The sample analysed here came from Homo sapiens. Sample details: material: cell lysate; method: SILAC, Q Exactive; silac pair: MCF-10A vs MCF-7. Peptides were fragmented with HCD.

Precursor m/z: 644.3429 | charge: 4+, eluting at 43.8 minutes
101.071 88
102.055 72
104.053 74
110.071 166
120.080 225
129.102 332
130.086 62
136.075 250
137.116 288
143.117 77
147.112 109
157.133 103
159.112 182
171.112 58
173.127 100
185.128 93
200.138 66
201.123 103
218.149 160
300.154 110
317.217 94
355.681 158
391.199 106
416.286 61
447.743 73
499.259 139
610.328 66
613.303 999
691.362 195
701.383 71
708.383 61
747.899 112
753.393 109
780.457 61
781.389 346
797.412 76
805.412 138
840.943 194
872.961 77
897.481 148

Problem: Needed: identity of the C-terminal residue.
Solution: K, lysine.

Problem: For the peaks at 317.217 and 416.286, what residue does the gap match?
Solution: With a residue mass of 99.068, valine (V) matches the gap of 99.069.

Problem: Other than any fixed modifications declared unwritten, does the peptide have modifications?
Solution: None to report.

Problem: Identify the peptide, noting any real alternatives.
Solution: RNIDNPALADIYTEHAHQVVVAK
Chance of being right: 0.90

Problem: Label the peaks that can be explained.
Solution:
147.11: y1
218.15: y2
317.22: y3
159.11: y3++
416.29: y4
691.36: y12++
747.90: y13++
805.41: y14++
840.94: y15++
897.48: y16++
499.26: b4
613.30: b5
355.68: b6++
781.39: b7
391.20: b7++
447.74: b8++
129.10: y1-H2O
130.09: y1-NH3
200.14: y2-H2O
201.12: y2-NH3
753.39: a7
143.12: int(VA-CO)
157.13: int(AL-CO)
171.11: int(VA)
185.13: int(AL)
300.15: int(LAD)
101.07: imm. Q
102.06: imm. E
110.07: imm. H
136.08: imm. Y

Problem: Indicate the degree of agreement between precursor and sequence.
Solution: Expected m/z 644.3410; deviation +2.9 ppm.

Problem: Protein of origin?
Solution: WD repeat-containing protein 1 (WDR1, O75083), residues 43 to 65.

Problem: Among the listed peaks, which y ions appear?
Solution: y1, y2, y3, y4, y12, y13, y14, y15 and y16.